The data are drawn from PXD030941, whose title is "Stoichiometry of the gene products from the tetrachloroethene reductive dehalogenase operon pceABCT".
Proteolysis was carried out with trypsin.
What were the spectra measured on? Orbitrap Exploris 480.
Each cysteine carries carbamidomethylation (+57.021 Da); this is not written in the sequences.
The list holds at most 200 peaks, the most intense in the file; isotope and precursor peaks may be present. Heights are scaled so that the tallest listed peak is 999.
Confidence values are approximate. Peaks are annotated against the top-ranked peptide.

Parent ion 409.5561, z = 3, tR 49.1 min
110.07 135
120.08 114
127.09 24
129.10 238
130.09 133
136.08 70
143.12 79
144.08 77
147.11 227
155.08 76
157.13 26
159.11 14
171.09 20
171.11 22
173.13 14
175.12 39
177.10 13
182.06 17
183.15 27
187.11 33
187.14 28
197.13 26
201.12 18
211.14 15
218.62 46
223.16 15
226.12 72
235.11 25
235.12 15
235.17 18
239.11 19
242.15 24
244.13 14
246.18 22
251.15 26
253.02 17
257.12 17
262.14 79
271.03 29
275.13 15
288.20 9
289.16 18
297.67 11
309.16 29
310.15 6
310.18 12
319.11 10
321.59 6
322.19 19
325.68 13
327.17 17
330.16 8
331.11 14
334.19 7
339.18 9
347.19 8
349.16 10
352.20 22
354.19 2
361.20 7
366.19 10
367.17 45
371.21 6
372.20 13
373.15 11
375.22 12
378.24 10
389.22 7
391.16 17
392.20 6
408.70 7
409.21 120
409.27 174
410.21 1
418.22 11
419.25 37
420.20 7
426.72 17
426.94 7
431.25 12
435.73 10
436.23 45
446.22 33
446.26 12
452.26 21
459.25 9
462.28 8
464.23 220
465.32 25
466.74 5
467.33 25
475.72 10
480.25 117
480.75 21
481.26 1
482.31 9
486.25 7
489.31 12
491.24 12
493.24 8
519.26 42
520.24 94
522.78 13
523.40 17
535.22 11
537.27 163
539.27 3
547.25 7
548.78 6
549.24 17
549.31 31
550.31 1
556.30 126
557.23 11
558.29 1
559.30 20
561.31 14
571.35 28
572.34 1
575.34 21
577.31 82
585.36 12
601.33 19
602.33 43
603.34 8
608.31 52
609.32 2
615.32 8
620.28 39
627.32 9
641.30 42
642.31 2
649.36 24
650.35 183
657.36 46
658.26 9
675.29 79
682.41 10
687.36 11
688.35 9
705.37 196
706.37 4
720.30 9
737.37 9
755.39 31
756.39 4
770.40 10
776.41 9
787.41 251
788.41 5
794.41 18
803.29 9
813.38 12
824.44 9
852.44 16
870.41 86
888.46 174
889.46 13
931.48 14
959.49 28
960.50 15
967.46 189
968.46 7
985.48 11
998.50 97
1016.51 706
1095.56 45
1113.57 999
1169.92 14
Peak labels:
ion	m/z
y1	147.11
y2	262.14
y4	537.27
y5	650.35
y5²⁺	325.68
y6	787.41
y7	888.46
y8	959.49
y8²⁺	480.25
y9	1016.51
y10	1113.57
b2	211.14
b6	577.31
b6²⁺	289.16
y1-H2O	129.10
y1-NH3	130.09
y2-H2O	244.13
y4-H2O	519.26
y4-NH3	520.24
y7-H2O²⁺	435.73
y9-H2O	998.50
y10-H2O	1095.56
y10-NH3²⁺	548.78
b6-H2O	559.30
a2	183.15
a6	549.31
int. PG-CO	127.09
int. PG	155.08
int. HI-CO	223.16
int. PGA	226.12
int. TH	239.11
int. IQ	242.15
int. HI	251.15
int. ATH	310.15
int. PGAT	327.17
int. THI-H2O	334.19
int. THI	352.20
int. GATH	367.17
int. IQF	389.22
int. QFD	391.16
int. PGATH	464.23
imm(H)	110.07
imm(F)	120.08
y8²⁺+i	480.75
y8²⁺+2i	481.26
a6+i	550.31
y6+i	788.41
y7+i	889.46
Top hit: IPGATHIQFDK - almost certain
Mass error: +0.8 ppm | Bonds covered: 9 of 10 | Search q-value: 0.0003 | Observed mass: 1225.646 Da